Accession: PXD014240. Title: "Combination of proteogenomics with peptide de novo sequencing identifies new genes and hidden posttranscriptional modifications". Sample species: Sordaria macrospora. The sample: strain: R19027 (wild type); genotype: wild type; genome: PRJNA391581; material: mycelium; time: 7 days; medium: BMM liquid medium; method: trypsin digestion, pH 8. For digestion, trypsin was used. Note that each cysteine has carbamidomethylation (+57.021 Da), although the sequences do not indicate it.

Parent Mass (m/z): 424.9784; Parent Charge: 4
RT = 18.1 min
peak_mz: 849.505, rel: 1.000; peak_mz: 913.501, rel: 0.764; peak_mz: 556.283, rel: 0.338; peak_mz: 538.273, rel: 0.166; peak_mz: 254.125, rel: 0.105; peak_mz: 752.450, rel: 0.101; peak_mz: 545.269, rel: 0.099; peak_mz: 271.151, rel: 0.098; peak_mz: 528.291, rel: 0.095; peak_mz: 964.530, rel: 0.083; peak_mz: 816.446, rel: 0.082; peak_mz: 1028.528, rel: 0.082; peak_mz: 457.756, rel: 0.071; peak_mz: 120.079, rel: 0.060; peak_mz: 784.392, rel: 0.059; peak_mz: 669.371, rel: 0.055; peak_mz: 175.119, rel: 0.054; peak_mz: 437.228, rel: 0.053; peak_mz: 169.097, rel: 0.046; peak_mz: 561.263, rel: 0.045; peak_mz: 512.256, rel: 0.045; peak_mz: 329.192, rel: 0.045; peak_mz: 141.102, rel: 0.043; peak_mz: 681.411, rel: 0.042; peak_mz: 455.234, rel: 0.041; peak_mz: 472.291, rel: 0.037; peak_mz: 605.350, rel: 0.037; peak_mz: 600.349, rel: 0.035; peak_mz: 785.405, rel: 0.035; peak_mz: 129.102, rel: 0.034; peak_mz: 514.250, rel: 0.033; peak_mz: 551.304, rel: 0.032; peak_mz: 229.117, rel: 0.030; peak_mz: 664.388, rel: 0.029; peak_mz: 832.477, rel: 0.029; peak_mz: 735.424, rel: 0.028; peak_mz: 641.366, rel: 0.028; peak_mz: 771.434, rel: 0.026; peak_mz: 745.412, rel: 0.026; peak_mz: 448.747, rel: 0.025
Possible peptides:
#1 NRPSTLDPALM(ox)RPGR 98%
Mods: oxidation on M11; Formula: C70H121N25O22S; Theoretical neutral mass: 1695.8839 Da; Intensity explained: 83%; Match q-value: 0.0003; Taxon: Sordaria macrospora; Cleavage: one end was not made by the enzyme; Order taken from the database: P3-S4, L10-R12, P13-G14
Matched peaks:
y1 175.119
y3 329.192
y6 745.412
y7 816.446
y8 913.501
y9 1028.528
y14+++ 528.291
b2 271.151
b4 455.234
b5 556.283
b6 669.371
b7 784.392
y6-CH4SO 681.411
y7-CH4SO 752.450
y8-CH4SO 849.505
y9-CH4SO 964.530
b2-NH3 254.125
b4-H2O 437.228
b5-H2O 538.273
int PA-CO 141.102
int PA 169.097
int LD 229.117
int PSTLD 514.250